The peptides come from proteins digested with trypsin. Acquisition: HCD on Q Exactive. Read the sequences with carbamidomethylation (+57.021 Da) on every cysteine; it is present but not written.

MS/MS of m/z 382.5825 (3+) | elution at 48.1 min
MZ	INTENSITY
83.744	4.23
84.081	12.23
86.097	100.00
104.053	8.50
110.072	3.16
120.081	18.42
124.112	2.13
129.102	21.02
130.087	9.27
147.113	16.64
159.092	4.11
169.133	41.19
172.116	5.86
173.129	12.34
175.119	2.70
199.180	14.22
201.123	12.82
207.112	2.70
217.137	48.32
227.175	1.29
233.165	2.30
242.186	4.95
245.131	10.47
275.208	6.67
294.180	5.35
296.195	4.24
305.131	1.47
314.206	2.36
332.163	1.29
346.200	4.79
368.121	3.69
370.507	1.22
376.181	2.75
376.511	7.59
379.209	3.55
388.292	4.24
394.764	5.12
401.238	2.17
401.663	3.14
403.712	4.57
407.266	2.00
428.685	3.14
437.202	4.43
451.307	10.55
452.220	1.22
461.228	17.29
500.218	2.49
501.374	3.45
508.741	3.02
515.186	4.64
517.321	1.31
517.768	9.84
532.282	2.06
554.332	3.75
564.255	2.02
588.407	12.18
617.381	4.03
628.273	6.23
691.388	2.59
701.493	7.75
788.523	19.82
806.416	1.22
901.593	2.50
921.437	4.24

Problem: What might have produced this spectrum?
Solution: LMLSLSLLKK (high)

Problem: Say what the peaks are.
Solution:
mz,ion
147.113,y1
275.208,y2
388.292,y3
501.374,y4
588.407,y5
701.493,y6
788.523,y7
394.764,y7^2
451.307,y8^2
245.131,b2
129.102,y1-18
130.087,y1-17
217.137,a2
173.129,int LS-28
199.180,int LL-28
201.123,int LS
227.175,int LL
242.186,int LK
296.195,int LSL-18
314.206,int LSL
332.163,int MLS
401.238,int LSLS
84.081,Imm-K-17
86.097,Imm-L/I
104.053,Imm-M